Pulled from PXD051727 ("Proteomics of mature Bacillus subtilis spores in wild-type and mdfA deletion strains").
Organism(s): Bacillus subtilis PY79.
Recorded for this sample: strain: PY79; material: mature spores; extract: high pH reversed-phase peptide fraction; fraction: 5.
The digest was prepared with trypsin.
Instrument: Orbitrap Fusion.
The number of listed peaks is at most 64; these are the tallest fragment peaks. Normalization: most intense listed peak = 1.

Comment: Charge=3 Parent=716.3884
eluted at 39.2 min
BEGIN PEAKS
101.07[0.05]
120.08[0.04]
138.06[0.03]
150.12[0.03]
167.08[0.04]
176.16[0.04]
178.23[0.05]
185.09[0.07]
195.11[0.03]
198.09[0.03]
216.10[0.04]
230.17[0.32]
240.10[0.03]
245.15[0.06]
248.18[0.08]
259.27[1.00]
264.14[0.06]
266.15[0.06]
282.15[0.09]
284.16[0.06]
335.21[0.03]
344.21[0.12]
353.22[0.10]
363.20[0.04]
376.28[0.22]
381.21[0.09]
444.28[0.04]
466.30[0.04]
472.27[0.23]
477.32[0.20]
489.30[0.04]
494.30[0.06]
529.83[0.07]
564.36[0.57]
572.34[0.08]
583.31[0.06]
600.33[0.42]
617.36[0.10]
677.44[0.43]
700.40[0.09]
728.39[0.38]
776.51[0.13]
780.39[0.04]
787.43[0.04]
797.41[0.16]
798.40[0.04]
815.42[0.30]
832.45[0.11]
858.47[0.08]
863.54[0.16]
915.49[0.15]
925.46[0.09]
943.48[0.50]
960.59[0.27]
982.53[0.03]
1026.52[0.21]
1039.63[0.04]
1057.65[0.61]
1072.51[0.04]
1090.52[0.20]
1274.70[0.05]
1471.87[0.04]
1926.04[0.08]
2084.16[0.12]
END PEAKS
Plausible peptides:
#1 (tmt)-NQQQSQM(ox)PPSVISTK(tmt)	99%
Modifications: a TMT 6/10/11-plex tag on the N-terminus, oxidation on M7 and a TMT 6/10/11-plex tag on K15; Molecular formula: C85[13C]8H157N23[15N]2O30S; Calculated mass: 2146.1458 Da; Mass error: -1.1 ppm; Explained intensity: 74%; Observed mass: 2146.143 Da; Termini: one end was not made by the enzyme; Stretches of unproven order: none
Marked peaks:
m/z 101.07: immonium Q
m/z 167.08: int PS-H2O
m/z 185.09: int PS
m/z 195.11: int PP
m/z 198.09: int QS-H2O
m/z 216.10: int QS
m/z 230.17: whole tag
m/z 264.14: int PPS-H2O
m/z 266.15: int PSV-H2O
m/z 282.15: int PPS
m/z 284.16: int PSV
m/z 344.21: b1
m/z 376.28: y1
m/z 381.21: int PPSV
m/z 444.28: a2
m/z 472.27: b2
m/z 477.32: y2
m/z 494.30: int PPSVI
m/z 564.36: y3
m/z 572.34: a3
m/z 583.31: b3-NH3
m/z 600.33: b3
m/z 677.44: y4
m/z 700.40: a4
m/z 728.39: b4
m/z 776.51: y5
m/z 787.43: a5
m/z 797.41: b5-H2O
m/z 815.42: b5
m/z 863.54: y6
m/z 915.49: a6
m/z 925.46: b6-H2O
m/z 943.48: b6
m/z 960.59: y7
m/z 1026.52: b7-CH4SO
m/z 1039.63: y8-H2O
m/z 1057.65: y8
m/z 1072.51: b7-H2O
m/z 1090.52: b7